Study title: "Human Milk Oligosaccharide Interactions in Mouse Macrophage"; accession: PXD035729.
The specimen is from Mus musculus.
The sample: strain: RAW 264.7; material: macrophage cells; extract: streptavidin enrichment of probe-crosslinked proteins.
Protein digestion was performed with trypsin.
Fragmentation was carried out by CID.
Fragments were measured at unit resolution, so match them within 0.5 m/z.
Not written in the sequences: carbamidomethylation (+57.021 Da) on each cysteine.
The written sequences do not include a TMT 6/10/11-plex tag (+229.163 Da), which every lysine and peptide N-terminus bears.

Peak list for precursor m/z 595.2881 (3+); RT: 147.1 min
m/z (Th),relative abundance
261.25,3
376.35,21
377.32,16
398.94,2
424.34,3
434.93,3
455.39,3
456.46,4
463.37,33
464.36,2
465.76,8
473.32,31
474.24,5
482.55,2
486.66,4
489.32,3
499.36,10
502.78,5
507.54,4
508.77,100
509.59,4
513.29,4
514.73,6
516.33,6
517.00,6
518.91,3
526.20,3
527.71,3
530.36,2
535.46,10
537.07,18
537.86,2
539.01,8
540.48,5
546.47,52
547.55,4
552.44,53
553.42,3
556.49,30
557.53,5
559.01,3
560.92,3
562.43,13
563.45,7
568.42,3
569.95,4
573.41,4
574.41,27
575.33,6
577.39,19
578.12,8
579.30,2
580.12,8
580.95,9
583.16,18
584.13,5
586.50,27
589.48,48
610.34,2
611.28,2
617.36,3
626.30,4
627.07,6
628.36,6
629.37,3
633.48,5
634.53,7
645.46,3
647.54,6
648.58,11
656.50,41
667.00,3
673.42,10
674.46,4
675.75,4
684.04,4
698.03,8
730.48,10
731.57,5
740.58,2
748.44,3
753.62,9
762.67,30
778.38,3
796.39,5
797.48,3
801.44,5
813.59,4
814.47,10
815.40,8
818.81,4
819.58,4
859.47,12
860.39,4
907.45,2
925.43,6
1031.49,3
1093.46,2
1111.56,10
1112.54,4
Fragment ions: no ion series assigned
Proposed peptide: unassigned